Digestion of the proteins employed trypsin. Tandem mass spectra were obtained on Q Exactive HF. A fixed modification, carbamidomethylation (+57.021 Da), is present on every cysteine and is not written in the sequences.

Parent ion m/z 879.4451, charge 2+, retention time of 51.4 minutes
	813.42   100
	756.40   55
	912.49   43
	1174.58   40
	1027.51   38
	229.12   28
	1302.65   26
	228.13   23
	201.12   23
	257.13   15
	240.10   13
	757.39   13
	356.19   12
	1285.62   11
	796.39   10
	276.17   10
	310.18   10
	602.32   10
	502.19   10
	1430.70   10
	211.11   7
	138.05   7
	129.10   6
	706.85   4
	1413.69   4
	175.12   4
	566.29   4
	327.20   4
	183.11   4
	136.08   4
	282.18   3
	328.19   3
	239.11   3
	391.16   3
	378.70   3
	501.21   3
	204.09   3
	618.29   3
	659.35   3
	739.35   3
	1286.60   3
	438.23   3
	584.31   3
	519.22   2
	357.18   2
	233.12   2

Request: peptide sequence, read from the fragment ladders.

The precursor has m/z 879.4451 and charge 2+, which gives a neutral mass of 1756.876 Da.

Start at 19.018 (water plus a proton) and follow the y series from the C-terminus:
y1 175.12: +156.10 = R
y2 276.17: +101.05 = T
y(n) 602.32: +326.15 = unidentified residues
y(n) 659.35: +57.03 = G
y(n) 756.40: +97.05 = P
y(n) 813.42: +57.02 = G
y(n) 912.49: +99.07 = V
y(n) 1027.51: +115.02 = D
y(n) 1174.58: +147.07 = F
y(n) 1302.65: +128.07 = Q
y(n) 1430.70: +128.05 = Q
What is left from the last y ion to MH+: 327.18 = unidentified residues

b series read N-terminus first; origin at a proton (1.007):
b2 229.12: +228.11 = a gap that may be D + L/I, or E + V, or M + P (this step gives no order)
b3 328.19: +99.07 = V
b5 584.31: +256.12 = perhaps Q + Q

Partial sequence: [gap 228.11]VQQFDVGPG[gap 326.15]TR.

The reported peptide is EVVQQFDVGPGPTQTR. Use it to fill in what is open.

228.11 Da is EV, whose residues add up to 228.111.
326.15 Da is PTQ, whose residues add up to 326.159.
Calculated mass 1756.874 Da; observed 1756.876 Da.

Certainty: 99%
Labelled peaks:
175.12	y1
276.17	y2
602.32	y5
659.35	y6
756.40	y7
813.42	y8
912.49	y9
1027.51	y10
1174.58	y11
1302.65	y12
1430.70	y13
229.12	b2
328.19	b3
584.31	b5
796.39	y8-17
1285.62	y12-17
706.85	y13-18^2+
211.11	b2-18
310.18	b3-18
438.23	b4-18
566.29	b5-18
201.12	a2
228.13	int. VQ
257.13	int. QQ
327.20	int. VVQ
356.19	int. VQQ
391.16	int. QFD
519.22	int. QQFD